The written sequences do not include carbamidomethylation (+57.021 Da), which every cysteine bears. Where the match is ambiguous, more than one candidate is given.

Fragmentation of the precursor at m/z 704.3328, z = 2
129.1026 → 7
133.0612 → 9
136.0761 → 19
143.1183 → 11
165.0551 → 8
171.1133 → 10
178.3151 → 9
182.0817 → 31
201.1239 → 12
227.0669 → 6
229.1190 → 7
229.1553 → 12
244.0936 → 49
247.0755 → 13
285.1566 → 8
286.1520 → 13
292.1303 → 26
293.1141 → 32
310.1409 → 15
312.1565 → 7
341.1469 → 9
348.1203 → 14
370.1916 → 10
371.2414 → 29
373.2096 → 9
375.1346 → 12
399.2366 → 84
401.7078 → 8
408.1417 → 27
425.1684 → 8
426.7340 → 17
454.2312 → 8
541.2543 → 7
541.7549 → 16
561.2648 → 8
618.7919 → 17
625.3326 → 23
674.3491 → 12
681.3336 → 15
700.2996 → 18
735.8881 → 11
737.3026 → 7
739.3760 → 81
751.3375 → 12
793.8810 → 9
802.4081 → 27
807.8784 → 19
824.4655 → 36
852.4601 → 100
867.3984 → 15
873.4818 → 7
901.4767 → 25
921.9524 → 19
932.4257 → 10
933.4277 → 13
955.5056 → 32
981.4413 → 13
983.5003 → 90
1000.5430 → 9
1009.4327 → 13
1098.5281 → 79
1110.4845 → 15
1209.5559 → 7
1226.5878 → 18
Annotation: imm. Y 136.0761 | y1 182.0817 | int EN 244.0936 | int MD 247.0755 | b2 286.1520 | y2-H2O 292.1303 | y2-NH3 293.1141 | y2 310.1409 | int PEN 341.1469 | b6 2+ 370.1916 | a3 371.2414 | int MDQ 375.1346 | b3 399.2366 | y3-NH3 408.1417 | y3 425.1684 | b7 2+ 426.7340 | int IPEN 454.2312 | b9-NH3 2+ 541.2543 | b5 625.3326 | int PENLMD 700.2996 | b6 739.3760 | a7 824.4655 | b7 852.4601 | a8 955.5056 | b8 983.5003 | y8 1009.4327 | b9 1098.5281 | b10-NH3 1209.5559 | b10 1226.5878
Best match: REIPENLMDQY
Chance of being right: 0.99
Modified residues: none | Molecular formula: C60H94N16O21S | Monoisotopic mass: 1406.6500 Da | Mass error: +0.7 ppm | Backbone bonds with an ion: 8 of 10 | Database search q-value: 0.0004 | Taxon: Homo sapiens | Neutral mass: 1406.651 Da

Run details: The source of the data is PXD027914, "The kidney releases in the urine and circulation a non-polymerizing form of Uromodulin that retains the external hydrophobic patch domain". This one is from Homo sapiens. Recorded for this sample: method: Orbitrap Fusion Lumos, chymotrypsin digest, EThcD. Protein digestion was performed with chymotrypsin. Ion dissociation was performed by HCD.